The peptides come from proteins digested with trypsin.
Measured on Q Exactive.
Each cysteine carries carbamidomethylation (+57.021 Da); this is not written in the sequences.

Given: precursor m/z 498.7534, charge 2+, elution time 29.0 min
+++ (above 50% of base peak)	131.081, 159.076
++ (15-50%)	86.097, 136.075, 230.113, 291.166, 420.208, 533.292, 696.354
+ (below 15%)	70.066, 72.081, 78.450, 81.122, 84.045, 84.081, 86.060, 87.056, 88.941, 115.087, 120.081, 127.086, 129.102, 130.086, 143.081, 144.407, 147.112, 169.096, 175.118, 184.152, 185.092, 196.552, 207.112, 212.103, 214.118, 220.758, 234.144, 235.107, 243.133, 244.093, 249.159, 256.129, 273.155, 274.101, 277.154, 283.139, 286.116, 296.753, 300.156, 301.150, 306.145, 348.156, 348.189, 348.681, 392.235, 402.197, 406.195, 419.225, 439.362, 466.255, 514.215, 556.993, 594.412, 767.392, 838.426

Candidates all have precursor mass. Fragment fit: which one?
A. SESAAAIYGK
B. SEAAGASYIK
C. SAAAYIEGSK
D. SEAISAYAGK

SAAAYIEGSK, labeled C.

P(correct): 99%
Peak identities: 147.11 -> y1; 234.14 -> y2; 291.17 -> y3; 420.21 -> y4; 533.29 -> y5; 696.35 -> y6; 348.68 -> y6^2+; 767.39 -> y7; 838.43 -> y8; 159.08 -> b2; 230.11 -> b3; 301.15 -> b4; 129.10 -> y1-H2O; 130.09 -> y1-NH3; 273.16 -> y3-H2O; 402.20 -> y4-H2O; 212.10 -> b3-H2O; 283.14 -> b4-H2O; 131.08 -> a2; 115.09 -> internal-AA-CO; 143.08 -> internal-AA; 207.11 -> internal-AY-CO; 214.12 -> internal-AAA; 235.11 -> internal-AY; 243.13 -> internal-IE; 249.16 -> internal-YI-CO; 274.10 -> internal-EGS; 277.15 -> internal-YI; 300.16 -> internal-IEG; 306.15 -> internal-AAY; 348.19 -> internal-AYI; 406.20 -> internal-YIE; 419.23 -> internal-AAYI; 84.05 -> E-H2O immonium; 84.08 -> K-NH3 immonium; 86.10 -> L/I immonium; 136.08 -> Y immonium